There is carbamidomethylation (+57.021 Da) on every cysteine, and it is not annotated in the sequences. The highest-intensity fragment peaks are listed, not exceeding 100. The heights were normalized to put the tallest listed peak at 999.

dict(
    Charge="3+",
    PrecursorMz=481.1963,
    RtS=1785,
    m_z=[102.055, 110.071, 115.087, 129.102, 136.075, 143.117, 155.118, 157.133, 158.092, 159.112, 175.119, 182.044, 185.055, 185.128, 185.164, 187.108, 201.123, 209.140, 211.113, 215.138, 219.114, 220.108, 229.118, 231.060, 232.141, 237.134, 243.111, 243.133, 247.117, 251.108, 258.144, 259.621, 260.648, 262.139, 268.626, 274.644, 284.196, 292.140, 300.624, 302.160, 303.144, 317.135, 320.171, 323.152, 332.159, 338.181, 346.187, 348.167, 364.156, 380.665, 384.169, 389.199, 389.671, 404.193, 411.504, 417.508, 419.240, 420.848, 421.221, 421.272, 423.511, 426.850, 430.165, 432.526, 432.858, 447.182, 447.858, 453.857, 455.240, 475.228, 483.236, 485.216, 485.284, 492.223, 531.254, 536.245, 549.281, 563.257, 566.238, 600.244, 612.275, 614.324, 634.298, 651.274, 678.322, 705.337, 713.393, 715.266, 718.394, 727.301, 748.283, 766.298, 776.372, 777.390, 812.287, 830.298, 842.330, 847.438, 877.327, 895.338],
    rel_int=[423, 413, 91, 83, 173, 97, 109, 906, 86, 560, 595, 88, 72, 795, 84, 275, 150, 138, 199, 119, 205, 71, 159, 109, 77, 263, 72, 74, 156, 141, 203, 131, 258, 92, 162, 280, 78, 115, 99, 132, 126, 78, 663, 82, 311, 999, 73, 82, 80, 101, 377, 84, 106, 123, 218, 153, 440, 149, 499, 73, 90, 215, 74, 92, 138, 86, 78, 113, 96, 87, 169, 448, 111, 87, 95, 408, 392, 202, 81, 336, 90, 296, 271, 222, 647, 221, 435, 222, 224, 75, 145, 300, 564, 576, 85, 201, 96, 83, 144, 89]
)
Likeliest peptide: M(+15.99)VHVEDDDM(+15.99)YR
Match confidence: 99%
PTMs: oxidation on M1 and oxidation on M9
Calculated monoisotopic mass: 1440.5650 Da
Matched intensity: 39%
Neutral mass: 1440.567 Da
Residues the ladder does not order: M1-H3
Assigned peaks: 175.119 y1, 338.181 y2, 485.216 y3, 243.111 y3^2, 600.244 y4, 300.624 y4^2, 715.266 y5, 830.298 y6, 384.169 b3, 483.236 b4, 612.275 b5, 727.301 b6, 364.156 b6^2, 842.330 b7, 158.092 y1-NH3, 320.171 y2-H2O, 421.221 y3-CH4SO, 211.113 y3-CH4SO^2, 536.245 y4-CH4SO, 268.626 y4-CH4SO^2, 651.274 y5-CH4SO, 766.298 y6-CH4SO, 812.287 y6-H2O, 895.338 y7-CH4SO, 419.240 b4-CH4SO, 219.114 a2, 455.240 a4, 102.055 E immonium, 110.071 H immonium, 136.075 Y immonium

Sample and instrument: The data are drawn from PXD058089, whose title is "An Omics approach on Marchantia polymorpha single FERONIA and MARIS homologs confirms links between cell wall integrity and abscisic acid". The sample was obtained from Marchantia polymorpha. Sample conditions: run type: fraction series; material: thallus with rhizoids; pooled conditions: Tak-1, Tak-2, Mpfer-1, Mpmri-1; extract: strong cation exchange fractionation; fraction: SCX fraction 6. Digestion protease: trypsin. Measured on Q Exactive Plus (HCD).